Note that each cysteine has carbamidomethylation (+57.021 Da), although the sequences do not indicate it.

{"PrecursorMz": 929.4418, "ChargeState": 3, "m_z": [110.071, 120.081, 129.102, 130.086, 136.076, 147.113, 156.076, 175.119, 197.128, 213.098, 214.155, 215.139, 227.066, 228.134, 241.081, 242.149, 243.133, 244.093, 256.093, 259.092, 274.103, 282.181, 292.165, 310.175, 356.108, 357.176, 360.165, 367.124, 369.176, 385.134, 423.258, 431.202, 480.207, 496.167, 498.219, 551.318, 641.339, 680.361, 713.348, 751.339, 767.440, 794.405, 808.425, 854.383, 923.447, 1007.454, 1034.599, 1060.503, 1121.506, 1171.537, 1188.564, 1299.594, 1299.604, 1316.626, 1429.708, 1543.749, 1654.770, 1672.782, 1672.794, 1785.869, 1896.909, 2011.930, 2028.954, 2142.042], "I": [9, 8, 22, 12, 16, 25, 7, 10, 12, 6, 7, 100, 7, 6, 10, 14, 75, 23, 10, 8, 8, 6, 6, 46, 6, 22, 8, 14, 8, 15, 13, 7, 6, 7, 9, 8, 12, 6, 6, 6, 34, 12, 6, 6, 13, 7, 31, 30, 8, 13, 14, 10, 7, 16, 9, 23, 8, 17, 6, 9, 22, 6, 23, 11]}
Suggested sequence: LEEN(deam)GTLDQIENLQQHENEQIYK
How sure: probable
Elemental formula: C118H184N32O46 | Precursor mass error: -0.2 ppm | Explained intensity: 71% | Bonds covered: 17 of 22 | From protein: Importin subunit alpha (LOC118280503, A0A2H1VR97) | Position in protein: 448-470 | Precursor neutral mass: 2785.304 Da
Ion assignments:
110.071,imm(H)
129.102,y(1)-H2O
130.086,y(1)-NH3
136.076,imm(Y)
147.113,y(1)
214.155,int QI-CO
215.139,a(2)
228.134,int NL
241.081,int EE-H2O
242.149,int QI
243.133,b(2)
244.093,int DQ
256.093,int N(deam)GT-H2O
259.092,int EE
274.103,int N(deam)GT
292.165,y(2)-H2O
310.175,y(2)
357.176,int LDQ
423.258,y(3)
551.318,y(4)
680.361,y(5)
794.405,y(6)
923.447,y(7)
1060.503,y(8)
1171.537,y(9)-NH3
1188.564,y(9)
1299.594,y(10)-NH3
1316.626,y(10)
1429.708,y(11)
1543.749,y(12)
1654.770,y(13)-H2O
1672.794,y(13)
1785.869,y(14)
1896.909,y(15)-NH3
2011.930,y(16)-NH3
2028.954,y(16)
2142.042,y(17)

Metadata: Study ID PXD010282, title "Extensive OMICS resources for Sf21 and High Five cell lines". Organisms in this study: Spodoptera frugiperda and Trichoplusia ni. Conditions of this sample: strain: Sf21; material: cells; extract: tryptic peptides, high pH reversed-phase prefractionated; method: MaxQuant Andromeda peak list, HCD FTMS. Enzyme used for proteolysis: trypsin. Charge deconvolution was applied to those fragments whose charge was readable.